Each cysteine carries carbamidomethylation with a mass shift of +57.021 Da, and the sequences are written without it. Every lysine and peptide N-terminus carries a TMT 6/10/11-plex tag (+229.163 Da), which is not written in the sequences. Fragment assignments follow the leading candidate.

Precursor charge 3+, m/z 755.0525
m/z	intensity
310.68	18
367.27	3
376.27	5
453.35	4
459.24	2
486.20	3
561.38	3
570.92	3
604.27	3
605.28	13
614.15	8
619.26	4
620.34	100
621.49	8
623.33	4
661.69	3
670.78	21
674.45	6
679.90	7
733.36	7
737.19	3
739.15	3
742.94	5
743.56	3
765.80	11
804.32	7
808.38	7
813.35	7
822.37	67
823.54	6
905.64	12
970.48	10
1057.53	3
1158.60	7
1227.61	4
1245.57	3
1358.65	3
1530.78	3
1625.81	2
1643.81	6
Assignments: y3++ = 310.68, y4++ = 367.27, y1 = 376.27, y6++ = 453.35, b8-H2O++ = 570.92, b3 = 605.28, b9-H2O++ = 614.15, y3 = 620.34, y3 13C = 621.49, b9++ = 623.33, b10-H2O++ = 670.78, b10++ = 679.90, y4 = 733.36, b12++ = 765.80, b13-H2O++ = 813.35, b13++ = 822.37, y6 = 905.64, b6 = 970.48, b7 = 1057.53, b8 = 1158.60, b9-H2O = 1227.61, b9 = 1245.57, b10 = 1358.65, b12 = 1530.78, b13-H2O = 1625.81, b13 = 1643.81
ID: MMLDSYSTSLN(deam)GIPM(ox)K
P(correct): 98%
PTMs: deamidation on N11 and oxidation on M15 | Calculated monoisotopic mass: 2262.1352 Da | Share of listed intensity explained: 86% | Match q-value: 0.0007

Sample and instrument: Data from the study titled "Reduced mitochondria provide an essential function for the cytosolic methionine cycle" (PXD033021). Taxon: Paratrimastix pyriformis. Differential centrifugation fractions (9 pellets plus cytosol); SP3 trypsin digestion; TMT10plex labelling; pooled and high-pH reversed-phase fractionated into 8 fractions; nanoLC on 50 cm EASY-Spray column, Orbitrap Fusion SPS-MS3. Digestion enzyme: trypsin. Fragmentation by CID; spectra measured on Orbitrap Fusion. Low-resolution MS/MS; allow 0.5 m/z on fragment masses.